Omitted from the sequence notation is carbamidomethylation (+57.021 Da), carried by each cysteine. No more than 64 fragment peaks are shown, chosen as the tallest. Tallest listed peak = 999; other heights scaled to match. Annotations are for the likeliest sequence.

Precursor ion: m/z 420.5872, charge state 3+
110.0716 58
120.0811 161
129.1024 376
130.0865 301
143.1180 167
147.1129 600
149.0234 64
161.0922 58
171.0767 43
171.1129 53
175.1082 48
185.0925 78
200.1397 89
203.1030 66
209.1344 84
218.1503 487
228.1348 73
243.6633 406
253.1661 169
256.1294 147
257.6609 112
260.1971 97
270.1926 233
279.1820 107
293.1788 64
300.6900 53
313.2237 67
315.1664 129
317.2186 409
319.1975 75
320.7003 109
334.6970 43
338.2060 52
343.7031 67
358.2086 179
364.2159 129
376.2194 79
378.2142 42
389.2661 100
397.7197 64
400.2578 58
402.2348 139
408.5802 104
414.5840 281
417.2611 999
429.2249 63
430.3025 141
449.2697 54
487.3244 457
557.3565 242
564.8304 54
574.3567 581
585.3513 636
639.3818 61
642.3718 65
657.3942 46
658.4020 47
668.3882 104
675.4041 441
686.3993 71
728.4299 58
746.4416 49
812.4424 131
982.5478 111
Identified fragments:
- 120.0811: immonium F
- 129.1024: y1-H2O
- 130.0865: y1-NH3
- 143.1180: int. GI-CO
- 147.1129: y1
- 171.1129: int. GI
- 209.1344: b3++
- 228.1348: int. GIG
- 253.1661: b2-NH3
- 257.6609: b4++
- 260.1971: y2
- 270.1926: b2
- 293.1788: b5++
- 315.1664: int. SGIG
- 317.2186: y3
- 334.6970: b6-H2O++
- 338.2060: y7++
- 343.7031: b6++
- 378.2142: b7-H2O++
- 389.2661: a3
- 414.5840: prec-H2O+++
- 417.2611: b3
- 430.3025: y4
- 487.3244: y5
- 557.3565: a5
- 564.8304: y11-H2O++
- 574.3567: y6
- 585.3513: b5
- 657.3942: y7-H2O
- 658.4020: a6
- 668.3882: b6-H2O
- 675.4041: y7
- 686.3993: b6
- 728.4299: y8-H2O
- 746.4416: y8
- 812.4424: b8-H2O
- 982.5478: b10-H2O
Best hit: IRFPATSGIGIK
Match confidence: high
Lower-ranked matches: n/a
Modified residues: none
Molecular formula: C58H98N16O15
Matched intensity: 72%
Cleavages seen: 10 of 11
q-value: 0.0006
Source protein: Isocitrate dehydrogenase [NADP] (icd1, Q0K790)
Residues: 188-199
Protein's organism: Cupriavidus necator
Measured neutral mass: 1258.740 Da

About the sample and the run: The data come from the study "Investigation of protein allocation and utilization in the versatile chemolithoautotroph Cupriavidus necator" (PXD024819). Species of origin: Cupriavidus necator H16. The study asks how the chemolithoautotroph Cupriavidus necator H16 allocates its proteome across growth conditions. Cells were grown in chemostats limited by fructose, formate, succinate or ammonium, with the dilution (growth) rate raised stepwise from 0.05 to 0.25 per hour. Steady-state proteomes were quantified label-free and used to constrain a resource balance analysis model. Experimental condition: strain: H16 (DSM 428); genome: GCA_000009285.2; material: whole cells; setting: chemostat steady state; medium: minimal medium, ammonium limitation (fructose carbon source); dilution rate: 0.25 per hour. The digesting enzyme was trypsin. The instrument in this experiment was Q Exactive HF; ions were fragmented by HCD.